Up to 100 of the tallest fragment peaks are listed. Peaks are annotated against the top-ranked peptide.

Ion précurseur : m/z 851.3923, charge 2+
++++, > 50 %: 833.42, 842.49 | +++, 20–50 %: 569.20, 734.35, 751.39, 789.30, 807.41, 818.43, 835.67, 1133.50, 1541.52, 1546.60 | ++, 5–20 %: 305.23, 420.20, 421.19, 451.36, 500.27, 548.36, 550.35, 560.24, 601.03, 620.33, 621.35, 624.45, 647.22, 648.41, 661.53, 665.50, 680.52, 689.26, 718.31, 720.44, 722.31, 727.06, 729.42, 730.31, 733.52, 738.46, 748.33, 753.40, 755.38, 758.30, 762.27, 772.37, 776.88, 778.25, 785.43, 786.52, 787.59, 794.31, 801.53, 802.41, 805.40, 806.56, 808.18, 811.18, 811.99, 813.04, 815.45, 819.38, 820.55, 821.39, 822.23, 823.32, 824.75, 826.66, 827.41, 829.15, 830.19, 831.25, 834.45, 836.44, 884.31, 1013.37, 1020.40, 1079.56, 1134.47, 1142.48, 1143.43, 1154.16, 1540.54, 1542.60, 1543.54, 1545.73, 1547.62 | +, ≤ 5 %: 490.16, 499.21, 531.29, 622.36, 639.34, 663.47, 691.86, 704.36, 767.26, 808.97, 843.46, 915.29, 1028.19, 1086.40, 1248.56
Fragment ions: 560.24 is y5; 569.20 is b2; 689.26 is y6; 755.38 is b4; 818.43 is y7; 842.49 is prec-H2O++; 884.31 is b5; 1013.37 is b6; 1133.50 is y10; 1134.47 is y10 13C; 1142.48 is b7; 1143.43 is b7 13C; 1248.56 is y11
Shortlist:
  [+304.2071]-C[+45.9877]DSVEEETGINR	98%
Intensity explained: 22%
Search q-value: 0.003
Protein match: 3-hydroxy-3-methylglutaryl-coenzyme A reductase (HMGCR, P04035)
Location: 382-393
Taxon: Homo sapiens
Neutral mass: 1700.770 Da
Order not shown by the fragments: S3-V4, T8-R12

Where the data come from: Sample: Homo sapiens. Experimental condition: strain: neuroblastoma cell line expressing inducible ALK-BirA*; material: cells; extract: streptavidin pull-down of biotinylated proteins. Digestion of the proteins employed trypsin. Mass spectrometer Orbitrap Fusion Lumos, fragmentation CID. The fragment scans are low resolution (about ±0.5 m/z).